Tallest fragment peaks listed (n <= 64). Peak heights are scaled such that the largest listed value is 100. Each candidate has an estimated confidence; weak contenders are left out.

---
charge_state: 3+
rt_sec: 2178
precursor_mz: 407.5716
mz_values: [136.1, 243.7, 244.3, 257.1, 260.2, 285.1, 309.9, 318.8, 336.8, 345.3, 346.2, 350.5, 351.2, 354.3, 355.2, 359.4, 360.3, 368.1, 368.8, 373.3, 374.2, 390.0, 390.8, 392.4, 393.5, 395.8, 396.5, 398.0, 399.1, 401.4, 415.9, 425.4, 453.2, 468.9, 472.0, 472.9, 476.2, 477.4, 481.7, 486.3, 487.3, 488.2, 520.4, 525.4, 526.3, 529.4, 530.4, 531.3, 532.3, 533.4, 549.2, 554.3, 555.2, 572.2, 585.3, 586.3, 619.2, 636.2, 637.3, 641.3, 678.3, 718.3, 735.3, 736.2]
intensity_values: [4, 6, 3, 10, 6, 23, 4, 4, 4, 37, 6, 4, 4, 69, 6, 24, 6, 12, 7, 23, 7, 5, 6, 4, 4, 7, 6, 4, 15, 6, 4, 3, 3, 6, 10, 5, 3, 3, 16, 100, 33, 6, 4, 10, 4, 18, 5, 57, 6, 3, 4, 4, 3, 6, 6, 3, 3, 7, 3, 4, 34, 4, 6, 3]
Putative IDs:
* RDTNVLVYIK - 50%
* anything else - 50%
What each peak is: 260.2: y2, 368.1: y6++, 373.3: b3, 481.7: b8++, 345.3: a3, 285.1: b5-NH3++ or b5-H2O++, 136.1: imm. Y, 374.2: b3 13C

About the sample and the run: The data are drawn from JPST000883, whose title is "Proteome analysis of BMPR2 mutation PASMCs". Sample organism: Mus musculus. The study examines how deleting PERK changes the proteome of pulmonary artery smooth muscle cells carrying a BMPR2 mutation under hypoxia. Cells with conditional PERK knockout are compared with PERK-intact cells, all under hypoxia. The sample: material: pulmonary artery smooth muscle cells; treatment: hypoxia. Peptides were produced with trypsin as the protease. Acquisition instrument: Orbitrap Fusion ETD. MS2 resolution: low (0.5 m/z tolerance).